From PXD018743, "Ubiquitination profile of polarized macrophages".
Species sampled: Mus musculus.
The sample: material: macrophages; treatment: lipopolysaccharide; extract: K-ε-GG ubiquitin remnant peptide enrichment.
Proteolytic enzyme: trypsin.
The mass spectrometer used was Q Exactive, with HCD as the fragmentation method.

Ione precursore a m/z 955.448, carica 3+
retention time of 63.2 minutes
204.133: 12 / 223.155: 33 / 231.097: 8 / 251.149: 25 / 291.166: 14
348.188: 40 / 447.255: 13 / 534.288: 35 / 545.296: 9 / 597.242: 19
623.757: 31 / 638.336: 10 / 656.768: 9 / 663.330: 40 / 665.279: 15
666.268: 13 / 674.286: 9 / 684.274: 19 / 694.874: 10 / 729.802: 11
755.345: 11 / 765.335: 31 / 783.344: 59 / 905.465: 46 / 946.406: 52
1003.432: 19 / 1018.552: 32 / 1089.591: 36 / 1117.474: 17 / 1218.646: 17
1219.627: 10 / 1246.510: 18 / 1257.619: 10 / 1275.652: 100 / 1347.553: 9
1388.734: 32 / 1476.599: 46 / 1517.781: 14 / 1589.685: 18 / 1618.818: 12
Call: HIDC(cam)ASVYGNETEIGEALK(gg)ESVGSGK (99%)
Monoisotopic mass: 2863.3294 Da; Bond coverage: 21 of 25; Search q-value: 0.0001; Observed mass: 2863.322 Da; Residues whose order the peaks leave open: H1-I2, D3-A5, G25-K26
Ion assignments: 204.133 y2; 291.166 y3; 348.188 y4; 447.255 y5; 534.288 y6; 663.330 y7; 905.465 y8; 1018.552 y9; 1089.591 y10; 545.296 y10++; 1218.646 y11; 1275.652 y12; 638.336 y12++; 1388.734 y13; 694.874 y13++; 1517.781 y14; 1618.818 y15; 251.149 b2; 597.242 b5; 684.274 b6; 783.344 b7; 946.406 b8; 1003.432 b9; 1117.474 b10; 1246.510 b11; 623.757 b11++; 1347.553 b12; 674.286 b12++; 1476.599 b13; 1589.685 b14; 666.268 b6-H2O; 765.335 b7-H2O; 665.279 b12-H2O++; 729.802 b13-H2O++; 223.155 a2; 755.345 a7; 231.097 ET internal